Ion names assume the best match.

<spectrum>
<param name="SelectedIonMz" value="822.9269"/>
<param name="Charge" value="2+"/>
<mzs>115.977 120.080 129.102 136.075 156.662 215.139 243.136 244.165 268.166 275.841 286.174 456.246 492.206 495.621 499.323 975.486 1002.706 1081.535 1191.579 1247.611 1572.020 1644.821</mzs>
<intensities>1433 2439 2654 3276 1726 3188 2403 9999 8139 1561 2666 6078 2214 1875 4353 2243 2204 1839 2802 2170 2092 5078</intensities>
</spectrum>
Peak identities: 244.165 [y_2] | 456.246 [y_4] | 975.486 [y_9] | 215.139 [b_2] | 286.174 [b_3] | 129.102 [y_1-H2O] | 268.166 [b_3-H2O] | 136.075 [immonium Y]
Top candidate: LTAIAEAGYEAVPDPK, probability 0.90
Mods: none; Chemical formula: C74H117N17O25; Calculated mass: 1643.8407 Da; Cleavages seen: 5 of 15; Neutral mass: 1643.839 Da

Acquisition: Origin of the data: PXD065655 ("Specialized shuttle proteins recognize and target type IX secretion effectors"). The specimen is from Flavobacterium johnsoniae. The sample was digested using trypsin. Acquisition was done on Q Exactive Plus. Multiply charged fragments may be listed at their singly charged m/z, since the data were charge-deconvoluted.